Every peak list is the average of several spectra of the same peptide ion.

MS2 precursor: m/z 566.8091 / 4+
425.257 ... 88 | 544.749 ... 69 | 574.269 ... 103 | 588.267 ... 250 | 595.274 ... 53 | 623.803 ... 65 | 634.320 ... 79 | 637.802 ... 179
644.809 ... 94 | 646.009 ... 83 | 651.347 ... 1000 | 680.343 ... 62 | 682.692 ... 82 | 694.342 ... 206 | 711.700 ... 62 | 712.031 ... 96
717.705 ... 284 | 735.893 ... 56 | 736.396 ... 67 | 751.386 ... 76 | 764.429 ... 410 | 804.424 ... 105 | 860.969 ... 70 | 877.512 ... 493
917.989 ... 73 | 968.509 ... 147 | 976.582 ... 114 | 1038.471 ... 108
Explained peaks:
y3: 425.257
y5: 651.347
y6: 764.429
y7: 877.512
y8: 976.582
y12(2+): 735.893
y13(2+): 804.424
y14(2+): 860.969
y15(2+): 917.989
y16(2+): 968.509
y16(3+): 646.009
y18(3+): 717.705
b11(2+): 644.809
b12(2+): 694.342
y5-17: 634.320
y12(2+)+i: 736.396
ID: ISQTNLHEVEHVIIPEHLR
Conf.: 99%
PTMs: none; Monoisotopic mass: 2263.2073 Da; Stretches of unproven order: S2-Q3, E8-H11, P15-E16, H17-R19

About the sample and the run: Source organism: Zea mays. The technique used to fragment the peptides was CID.